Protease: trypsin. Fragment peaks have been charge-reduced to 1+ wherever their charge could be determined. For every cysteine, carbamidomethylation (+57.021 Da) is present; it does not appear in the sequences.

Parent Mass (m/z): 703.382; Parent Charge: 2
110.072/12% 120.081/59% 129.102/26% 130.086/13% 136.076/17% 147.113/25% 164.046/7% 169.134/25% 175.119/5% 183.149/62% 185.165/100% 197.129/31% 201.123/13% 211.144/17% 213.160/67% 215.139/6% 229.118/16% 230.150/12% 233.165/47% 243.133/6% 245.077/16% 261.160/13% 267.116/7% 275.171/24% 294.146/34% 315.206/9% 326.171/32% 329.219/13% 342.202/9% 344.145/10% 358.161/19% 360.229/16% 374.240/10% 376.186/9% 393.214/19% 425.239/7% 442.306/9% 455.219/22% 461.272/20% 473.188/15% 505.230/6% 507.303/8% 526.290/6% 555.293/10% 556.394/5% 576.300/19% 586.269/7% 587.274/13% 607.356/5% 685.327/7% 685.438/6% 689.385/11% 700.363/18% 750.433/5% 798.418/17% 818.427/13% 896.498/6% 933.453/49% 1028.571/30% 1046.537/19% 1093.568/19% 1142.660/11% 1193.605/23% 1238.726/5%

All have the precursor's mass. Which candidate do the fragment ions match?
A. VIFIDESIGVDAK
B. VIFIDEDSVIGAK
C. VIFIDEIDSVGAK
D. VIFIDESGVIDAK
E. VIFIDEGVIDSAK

Answer: C
b and y ions matched: 8 for A, 9 for B, 12 for C, 8 for D and 8 for E.

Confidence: almost certain
Marked peaks:
120.081	imm(F)
129.102	y1-18
130.086	y1-17
147.113	y1
185.165	a2
201.123	y2-17
213.160	b2
215.139	int. EI-28
229.118	int. ID
233.165	int. IF-28
243.133	int. EI
245.077	int. DE
261.160	int. IF
275.171	y3
358.161	int. IDE
360.229	b3
374.240	y4
376.186	int. FID
461.272	y5
473.188	int. DEID
505.230	int. FIDE
576.300	y6
689.385	y7
818.427	y8
933.453	y9
1046.537	y10
1193.605	y11